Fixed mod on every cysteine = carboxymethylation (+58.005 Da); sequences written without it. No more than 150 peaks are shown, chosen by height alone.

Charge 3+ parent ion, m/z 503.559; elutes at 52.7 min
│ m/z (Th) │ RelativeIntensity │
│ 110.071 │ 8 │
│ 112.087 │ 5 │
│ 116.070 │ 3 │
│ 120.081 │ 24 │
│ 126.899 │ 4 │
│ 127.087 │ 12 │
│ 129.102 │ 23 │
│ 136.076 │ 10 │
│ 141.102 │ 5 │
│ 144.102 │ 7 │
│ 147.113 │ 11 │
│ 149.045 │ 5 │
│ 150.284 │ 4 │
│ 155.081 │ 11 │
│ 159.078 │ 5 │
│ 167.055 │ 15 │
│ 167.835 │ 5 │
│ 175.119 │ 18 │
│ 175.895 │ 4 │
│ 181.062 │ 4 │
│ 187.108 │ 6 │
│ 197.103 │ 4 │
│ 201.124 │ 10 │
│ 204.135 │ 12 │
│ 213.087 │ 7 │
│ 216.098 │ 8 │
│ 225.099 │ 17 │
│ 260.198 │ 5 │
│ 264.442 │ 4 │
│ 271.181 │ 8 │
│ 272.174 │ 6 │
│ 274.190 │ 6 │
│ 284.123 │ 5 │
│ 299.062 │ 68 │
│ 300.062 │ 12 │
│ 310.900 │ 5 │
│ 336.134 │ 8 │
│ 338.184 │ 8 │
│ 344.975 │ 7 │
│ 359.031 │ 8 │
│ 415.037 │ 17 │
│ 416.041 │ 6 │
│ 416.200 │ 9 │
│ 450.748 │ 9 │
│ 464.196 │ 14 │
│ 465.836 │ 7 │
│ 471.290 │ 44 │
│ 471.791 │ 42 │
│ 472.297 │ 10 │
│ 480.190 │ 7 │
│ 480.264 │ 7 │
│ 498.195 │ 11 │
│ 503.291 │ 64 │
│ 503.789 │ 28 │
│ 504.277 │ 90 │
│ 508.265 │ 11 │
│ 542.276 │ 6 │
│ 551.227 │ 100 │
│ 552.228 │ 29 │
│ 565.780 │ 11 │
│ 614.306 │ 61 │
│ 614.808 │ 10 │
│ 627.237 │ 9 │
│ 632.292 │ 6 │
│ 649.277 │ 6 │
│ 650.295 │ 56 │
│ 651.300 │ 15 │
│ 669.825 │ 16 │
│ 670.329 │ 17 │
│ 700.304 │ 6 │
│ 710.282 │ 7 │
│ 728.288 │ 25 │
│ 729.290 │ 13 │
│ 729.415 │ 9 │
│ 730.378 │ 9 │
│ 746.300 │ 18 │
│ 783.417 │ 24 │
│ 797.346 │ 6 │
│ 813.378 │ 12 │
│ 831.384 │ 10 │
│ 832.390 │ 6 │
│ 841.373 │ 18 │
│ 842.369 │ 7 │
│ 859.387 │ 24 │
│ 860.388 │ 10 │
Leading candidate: EDDRETLVSQCR
Est. probability: 99%
Lower-ranked matches: nothing close
Elemental formula: C58H97N19O26S
Calculated mass: 1507.6573 Da
Matched intensity: 30%
Backbone bonds with an ion: 6 of 11
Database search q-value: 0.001
Taxon: Homo sapiens
Observed mass: 1507.655 Da
Matched peaks:
175.119,y1
336.134,y2
464.196,y3
551.227,y4
650.295,y5
746.300,b6
859.387,b7
632.292,y5-H2O
498.195,b4-H2O
627.237,b5-H2O
728.288,b6-H2O
841.373,b7-H2O
831.384,a7
112.087,Imm-R-NH3
552.228,y4 M+1
651.300,y5 M+1
729.290,b6-H2O M+1
832.390,a7 M+1
842.369,b7-H2O M+1
860.388,b7 M+1

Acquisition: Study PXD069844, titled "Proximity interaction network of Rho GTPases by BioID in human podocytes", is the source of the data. Biological source: Homo sapiens. Sample details: material: immortalized podocytes, streptavidin pulldown. The peptides result from digestion with trypsin. The instrument in this experiment was Orbitrap Fusion.